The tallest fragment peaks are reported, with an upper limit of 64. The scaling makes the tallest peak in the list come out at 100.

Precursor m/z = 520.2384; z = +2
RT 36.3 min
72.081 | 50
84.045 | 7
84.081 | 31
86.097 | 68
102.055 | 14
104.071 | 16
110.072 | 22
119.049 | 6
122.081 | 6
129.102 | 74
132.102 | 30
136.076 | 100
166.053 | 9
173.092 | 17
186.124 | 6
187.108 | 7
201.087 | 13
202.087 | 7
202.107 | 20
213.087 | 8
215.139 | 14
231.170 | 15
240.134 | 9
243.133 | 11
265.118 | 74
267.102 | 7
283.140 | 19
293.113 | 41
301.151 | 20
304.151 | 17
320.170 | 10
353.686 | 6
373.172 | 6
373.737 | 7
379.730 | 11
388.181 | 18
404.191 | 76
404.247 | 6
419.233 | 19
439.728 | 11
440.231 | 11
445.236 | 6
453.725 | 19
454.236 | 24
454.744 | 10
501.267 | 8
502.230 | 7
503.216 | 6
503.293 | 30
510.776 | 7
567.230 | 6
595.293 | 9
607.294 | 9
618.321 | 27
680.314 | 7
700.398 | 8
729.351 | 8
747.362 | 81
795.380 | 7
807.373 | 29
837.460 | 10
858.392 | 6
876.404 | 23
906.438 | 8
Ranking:
  YEEDGARSI (70%)
  YEEDGSRAI (25%)
Another sequence also explains some of the peaks.
Neutral mass: 1038.462 Da
Annotated peaks for the leading candidate:
mz,ion
84.045,immonium E-H2O
86.097,immonium L/I
102.055,immonium E
132.102,y1
136.076,immonium Y
265.118,a2
293.113,b2
301.151,y6-NH3(2+)
503.293,y5
618.321,y6
729.351,y7-H2O
747.362,y7
858.392,y8-H2O
876.404,y8
Probable second peptide in the scan: AEHRTPDVL [z=2] - b2 201.087, y2 231.170, b5 595.293, y6 700.398, b7 807.373, y7 837.460, b8 906.438

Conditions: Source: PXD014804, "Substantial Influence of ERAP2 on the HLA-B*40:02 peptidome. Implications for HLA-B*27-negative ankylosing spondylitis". Organism of origin: Homo sapiens. Sample details: strain: HMy2.C1R transfected with HLA-B*40:02; material: B lymphoblastoid cells; extract: HLA class I-bound peptides (W6/32 immunoaffinity, acid elution). Note that the peptides were measured with no protease digestion. MS instrument: Q Exactive | fragmentation: HCD.